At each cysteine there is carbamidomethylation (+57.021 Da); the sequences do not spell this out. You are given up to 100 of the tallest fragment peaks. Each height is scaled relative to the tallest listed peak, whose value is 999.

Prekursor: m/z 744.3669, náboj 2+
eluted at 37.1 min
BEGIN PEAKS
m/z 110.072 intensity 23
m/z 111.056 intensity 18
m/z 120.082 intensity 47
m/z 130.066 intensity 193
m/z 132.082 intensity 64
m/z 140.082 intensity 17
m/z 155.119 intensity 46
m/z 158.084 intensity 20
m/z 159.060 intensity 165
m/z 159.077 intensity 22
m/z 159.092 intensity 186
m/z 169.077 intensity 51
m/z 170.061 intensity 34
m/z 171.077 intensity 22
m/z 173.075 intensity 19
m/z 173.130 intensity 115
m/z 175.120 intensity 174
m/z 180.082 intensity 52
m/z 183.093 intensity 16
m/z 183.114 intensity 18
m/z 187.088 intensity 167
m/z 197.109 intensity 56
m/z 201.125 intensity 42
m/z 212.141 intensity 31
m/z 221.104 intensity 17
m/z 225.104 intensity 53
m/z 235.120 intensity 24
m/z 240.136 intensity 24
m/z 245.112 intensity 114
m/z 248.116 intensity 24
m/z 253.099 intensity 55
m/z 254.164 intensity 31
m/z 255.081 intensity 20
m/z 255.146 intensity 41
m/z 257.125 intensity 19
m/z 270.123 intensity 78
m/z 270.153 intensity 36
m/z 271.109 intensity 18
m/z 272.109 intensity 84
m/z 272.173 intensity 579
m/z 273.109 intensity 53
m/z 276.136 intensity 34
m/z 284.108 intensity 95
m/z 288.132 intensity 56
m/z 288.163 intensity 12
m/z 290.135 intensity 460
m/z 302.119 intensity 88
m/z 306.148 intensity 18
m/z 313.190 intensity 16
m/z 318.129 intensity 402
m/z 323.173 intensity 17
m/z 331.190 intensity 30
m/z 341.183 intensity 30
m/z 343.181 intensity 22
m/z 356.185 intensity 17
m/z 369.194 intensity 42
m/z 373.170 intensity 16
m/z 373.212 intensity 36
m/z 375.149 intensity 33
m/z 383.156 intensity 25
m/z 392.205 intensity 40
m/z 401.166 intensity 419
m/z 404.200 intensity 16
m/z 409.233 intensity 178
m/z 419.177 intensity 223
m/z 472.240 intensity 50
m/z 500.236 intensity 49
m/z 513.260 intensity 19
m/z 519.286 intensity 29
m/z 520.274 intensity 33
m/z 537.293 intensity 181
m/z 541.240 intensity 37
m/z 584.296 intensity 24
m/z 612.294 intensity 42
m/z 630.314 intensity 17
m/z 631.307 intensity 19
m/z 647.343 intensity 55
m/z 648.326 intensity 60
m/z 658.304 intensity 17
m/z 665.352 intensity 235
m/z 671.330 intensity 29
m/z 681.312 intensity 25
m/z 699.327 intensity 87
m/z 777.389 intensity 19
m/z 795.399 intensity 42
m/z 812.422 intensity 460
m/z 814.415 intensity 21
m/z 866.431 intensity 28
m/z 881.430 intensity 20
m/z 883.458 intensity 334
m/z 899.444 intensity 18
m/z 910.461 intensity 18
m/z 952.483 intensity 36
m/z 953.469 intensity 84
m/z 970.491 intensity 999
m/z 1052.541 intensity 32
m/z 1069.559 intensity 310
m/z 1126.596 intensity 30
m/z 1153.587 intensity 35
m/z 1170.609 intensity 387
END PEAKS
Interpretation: MWTVSAFQQHPR
Confidence: 99%
Elemental formula: C67H98N20O17S | Calculated mass: 1486.7140 Da | Mass error: +3.6 ppm | Precursor neutral mass: 1486.719 Da | Order not fixed by the main ion series: M1-W2
Fragment ions:
175.120,y1 +R
272.173,y2 +P
409.233,y3 +H
537.293,y4 +Q
665.352,y5 +Q
812.422,y6 +F
883.458,y7 +A
970.491,y8 +S
1069.559,y9 +V
1170.609,y10 +T
318.129,b2 +MW
419.177,b3 +T
254.164,y2-H2O
255.146,y2-NH3
392.205,y3-NH3
648.326,y5-NH3
795.399,y6-NH3
866.431,y7-NH3
952.483,y8-H2O
953.469,y8-NH3
1052.541,y9-NH3
1153.587,y10-NH3
401.166,b3-H2O
500.236,b4-H2O
658.304,b6-H2O
290.135,a2
159.077,int SA
173.130,int TV-CO
183.114,int TV-H2O
201.125,int TV
235.120,int HP
257.125,int QQ
276.136,int FQ
306.148,int SAF
110.072,Imm-H
120.082,Imm-F
159.092,Imm-W

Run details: This one is from Homo sapiens. Peptides were fragmented with HCD.